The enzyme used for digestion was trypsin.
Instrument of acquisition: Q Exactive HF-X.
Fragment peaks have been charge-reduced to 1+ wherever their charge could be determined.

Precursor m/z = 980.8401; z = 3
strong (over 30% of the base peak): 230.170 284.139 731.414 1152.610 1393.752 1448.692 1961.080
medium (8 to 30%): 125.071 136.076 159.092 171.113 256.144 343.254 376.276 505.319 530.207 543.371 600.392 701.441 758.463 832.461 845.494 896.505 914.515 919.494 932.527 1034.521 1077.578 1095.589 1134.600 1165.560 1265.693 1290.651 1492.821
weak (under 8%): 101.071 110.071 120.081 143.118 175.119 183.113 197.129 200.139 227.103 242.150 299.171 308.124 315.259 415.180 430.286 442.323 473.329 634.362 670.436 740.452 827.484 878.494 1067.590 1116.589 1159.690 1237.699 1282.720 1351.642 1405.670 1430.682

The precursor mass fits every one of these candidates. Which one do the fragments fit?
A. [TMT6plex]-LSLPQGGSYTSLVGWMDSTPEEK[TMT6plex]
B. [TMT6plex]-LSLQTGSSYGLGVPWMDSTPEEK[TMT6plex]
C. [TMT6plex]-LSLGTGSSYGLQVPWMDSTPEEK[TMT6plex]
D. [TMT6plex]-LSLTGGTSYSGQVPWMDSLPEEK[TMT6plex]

Best fit: C
Matching b and y ions: 12 for A, 15 for B, 23 for C and 9 for D.

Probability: 0.99
Interpreted peaks:
731.414 → y4
1152.610 → b10
1448.692 → y10
284.139 → int PW
1393.752 → b12
230.170 → intact tag
136.076 → immonium Y
914.515 → b8-H2O
256.144 → int PW-CO
932.527 → b8
1265.693 → b11
919.494 → y6
376.276 → y1
1034.521 → y7
1165.560 → y8
343.254 → b1
530.207 → int PWMD
505.319 → y2
1492.821 → b13
845.494 → b7
1095.589 → b9
832.461 → y5
1077.578 → b9-H2O
159.092 → immonium W
758.463 → b6
600.392 → b4
701.441 → b5
543.371 → b3
171.113 → int LG
1134.600 → b10-H2O
101.071 → immonium Q
430.286 → b2
827.484 → b7-H2O
1351.642 → y9
1237.699 → a11
143.118 → int LG-CO
242.150 → int LQ
740.452 → b6-H2O
634.362 → y3
315.259 → a1
1430.682 → y10-H2O
299.171 → int GLQ
1067.590 → a9
415.180 → int PWM
197.129 → int VP
227.103 → int PE
308.124 → int SYG